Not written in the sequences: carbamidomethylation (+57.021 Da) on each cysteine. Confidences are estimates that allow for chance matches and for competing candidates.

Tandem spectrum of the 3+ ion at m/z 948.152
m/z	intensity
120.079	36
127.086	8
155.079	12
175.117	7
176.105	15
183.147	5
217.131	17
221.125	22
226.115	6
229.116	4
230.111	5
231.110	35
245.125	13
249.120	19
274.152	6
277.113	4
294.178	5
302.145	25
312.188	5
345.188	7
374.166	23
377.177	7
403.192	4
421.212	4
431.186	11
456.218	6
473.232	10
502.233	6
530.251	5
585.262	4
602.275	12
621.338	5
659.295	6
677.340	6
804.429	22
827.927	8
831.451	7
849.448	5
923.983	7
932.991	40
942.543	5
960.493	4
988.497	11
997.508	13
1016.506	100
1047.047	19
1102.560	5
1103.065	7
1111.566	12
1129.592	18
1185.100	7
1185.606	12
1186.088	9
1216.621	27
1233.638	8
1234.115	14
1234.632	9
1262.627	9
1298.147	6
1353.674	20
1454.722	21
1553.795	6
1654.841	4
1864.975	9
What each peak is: 175.117: y1 +R, 804.429: y7, 1016.506: y9 +PD, 1129.592: y10 +I, 1216.621: y11 +S, 1353.674: y12 +H, 677.340: y12(2+), 1454.722: y13 +T, 1553.795: y14 +V, 1654.841: y15 +T, 827.927: y15(2+), 1864.975: y17 +PI, 932.991: y17(2+), 997.508: y18(2+) +E, 1047.047: y19(2+) +V, 1111.566: y20(2+) +E, 1185.100: y21(2+) +F, 249.120: b2 +FT, 377.177: b4 +AG, 923.983: y17-18(2+), 988.497: y18-18(2+), 1102.560: y20-18(2+), 231.110: b2-18, 302.145: b3-18, 456.218: b5-18, 221.125: a2, 127.086: internal GP-28, 155.079: internal GP, 217.131: internal PF-28, 226.115: internal AGP, 229.116: internal EV, 230.111: internal TAG, 245.125: internal PF, 277.113: internal FE, 294.178: internal PIT-18, 312.188: internal PIT, 374.166: internal PFE, 431.186: internal GPFE, 473.232: internal PFEV, 602.275: internal PFEVE, 120.079: immonium F, 1103.065: y20-18(2+)+i, 1185.606: y21(2+)+i
Interpretation: FTAGPFEVEPITVTHSIPDCSGIVLR
Est. probability: 0.99
Modified residues: only the fixed ones
Formula: C128H200N32O39S
Intensity explained: 82%
Bonds covered: 16 of 25
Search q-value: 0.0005

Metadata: RNA-centric pull-down of plant proteins with RNA fragment baits; proteomic LC-MS/MS on an Orbitrap Exploris 480. The digestion used trypsin. MS instrument: Orbitrap Exploris 480 | fragmentation: HCD.